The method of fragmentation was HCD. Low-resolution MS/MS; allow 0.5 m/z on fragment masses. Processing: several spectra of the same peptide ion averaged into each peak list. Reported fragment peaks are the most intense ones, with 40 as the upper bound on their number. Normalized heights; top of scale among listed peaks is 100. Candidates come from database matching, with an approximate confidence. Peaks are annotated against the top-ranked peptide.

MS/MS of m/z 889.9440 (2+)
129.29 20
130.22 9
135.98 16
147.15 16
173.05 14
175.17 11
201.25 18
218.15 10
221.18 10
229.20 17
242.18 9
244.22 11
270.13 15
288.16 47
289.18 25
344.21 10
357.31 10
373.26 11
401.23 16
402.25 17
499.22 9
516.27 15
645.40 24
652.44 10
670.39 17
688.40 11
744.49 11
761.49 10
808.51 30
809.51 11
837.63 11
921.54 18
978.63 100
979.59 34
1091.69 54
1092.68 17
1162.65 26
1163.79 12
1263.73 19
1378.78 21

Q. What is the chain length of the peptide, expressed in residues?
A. Number of residues: 17.

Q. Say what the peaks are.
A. {"y1": 147.15, "y2": 218.15, "y3": 289.18, "y4": 402.25, "y6": 645.40, "y7": 808.51, "y8": 921.54, "y9": 978.63, "y10": 1091.69, "y11": 1162.65, "y12": 1263.73, "y13": 1378.78, "b2": 173.05, "b3": 288.16, "b4": 401.23, "b5": 516.27, "b7": 688.40, "y2-NH3": 201.25, "b3-H2O": 270.13, "b5-NH3": 499.22, "b7-H2O": 670.39, "a4": 373.26, "immonium Y": 135.98, "y7 M+1": 809.51, "y9 M+1": 979.59, "y10 M+1": 1092.68, "y11 M+1": 1163.79}

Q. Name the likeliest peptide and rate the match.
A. GDDLDTALGLYNEIAAK
P(correct): 0.99